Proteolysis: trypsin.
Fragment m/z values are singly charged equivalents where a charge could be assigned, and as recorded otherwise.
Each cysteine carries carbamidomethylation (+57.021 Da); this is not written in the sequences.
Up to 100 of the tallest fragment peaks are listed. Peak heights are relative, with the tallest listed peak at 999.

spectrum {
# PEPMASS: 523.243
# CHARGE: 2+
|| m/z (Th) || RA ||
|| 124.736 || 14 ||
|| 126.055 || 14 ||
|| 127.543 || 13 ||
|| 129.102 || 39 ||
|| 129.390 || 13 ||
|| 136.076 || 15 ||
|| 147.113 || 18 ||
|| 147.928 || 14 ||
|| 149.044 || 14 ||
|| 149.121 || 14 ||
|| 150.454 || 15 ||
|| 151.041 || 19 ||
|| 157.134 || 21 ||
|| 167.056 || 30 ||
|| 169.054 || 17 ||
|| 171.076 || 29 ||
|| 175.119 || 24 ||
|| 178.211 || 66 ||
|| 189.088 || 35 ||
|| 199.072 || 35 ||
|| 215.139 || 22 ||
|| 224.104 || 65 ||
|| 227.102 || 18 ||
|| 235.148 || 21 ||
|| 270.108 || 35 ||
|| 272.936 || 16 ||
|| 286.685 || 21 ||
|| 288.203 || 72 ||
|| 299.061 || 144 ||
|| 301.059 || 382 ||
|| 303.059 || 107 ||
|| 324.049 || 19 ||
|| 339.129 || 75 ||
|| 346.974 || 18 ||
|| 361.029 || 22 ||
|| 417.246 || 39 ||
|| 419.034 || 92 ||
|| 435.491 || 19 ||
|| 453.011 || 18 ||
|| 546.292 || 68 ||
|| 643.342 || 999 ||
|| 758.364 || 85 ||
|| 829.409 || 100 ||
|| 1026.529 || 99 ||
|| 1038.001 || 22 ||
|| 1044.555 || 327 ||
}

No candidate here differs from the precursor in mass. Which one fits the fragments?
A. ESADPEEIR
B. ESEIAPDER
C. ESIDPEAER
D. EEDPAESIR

Selected: A, ESADPEEIR. Matched b and y ions stand at 7 for A, 2 for B, 2 for C and 2 for D.

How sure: 99%
Explained peaks:
175.119: y1
189.088: a2
199.072: b2-H2O
227.102: internal PE
270.108: b3-H2O
288.203: y2
417.246: y3
546.292: y4
643.342: y5
758.364: y6
829.409: y7